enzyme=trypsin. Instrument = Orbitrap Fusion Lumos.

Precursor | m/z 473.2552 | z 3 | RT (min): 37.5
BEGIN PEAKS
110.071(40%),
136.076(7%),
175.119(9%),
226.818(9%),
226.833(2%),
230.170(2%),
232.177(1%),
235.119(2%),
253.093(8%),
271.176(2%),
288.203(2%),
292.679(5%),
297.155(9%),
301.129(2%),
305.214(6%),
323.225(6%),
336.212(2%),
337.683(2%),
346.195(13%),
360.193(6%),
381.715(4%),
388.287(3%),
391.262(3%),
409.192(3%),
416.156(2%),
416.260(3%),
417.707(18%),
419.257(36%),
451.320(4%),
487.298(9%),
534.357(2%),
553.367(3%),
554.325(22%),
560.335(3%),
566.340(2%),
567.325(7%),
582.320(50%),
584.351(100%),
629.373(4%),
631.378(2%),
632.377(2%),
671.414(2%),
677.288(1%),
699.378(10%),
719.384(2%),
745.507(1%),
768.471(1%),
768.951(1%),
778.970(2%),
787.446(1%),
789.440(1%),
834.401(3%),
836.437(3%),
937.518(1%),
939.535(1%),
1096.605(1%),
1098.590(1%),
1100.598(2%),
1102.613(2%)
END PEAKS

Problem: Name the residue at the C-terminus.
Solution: Arginine (R)

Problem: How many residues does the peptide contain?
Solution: Residues: 9.

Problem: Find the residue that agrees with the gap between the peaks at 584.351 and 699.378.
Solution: The spacing comes out at 115.027. That corresponds to aspartate (D), residue mass 115.027.

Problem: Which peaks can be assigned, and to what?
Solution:
175.119: y1
288.203: y2
416.260: y3
487.298: y4
584.351: y5
292.679: y5++
699.378: y6
836.437: y7
419.257: b1
582.320: b2
719.384: b3
360.193: b3++
834.401: b4
417.707: b4++
271.176: y2-NH3
567.325: y5-NH3
409.192: b4-NH3++
391.262: a1
554.325: a2
253.093: HD internal
297.155: PAQ internal
301.129: YH internal
416.156: YHD internal
110.071: immonium H
136.076: immonium Y
305.214: tag ion

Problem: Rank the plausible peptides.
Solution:
1. [TMTpro]-NYHDPAQLR - firm, 99%

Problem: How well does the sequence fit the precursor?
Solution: Taking 473.2551 as the calculated m/z, the error equals +0.2 ppm.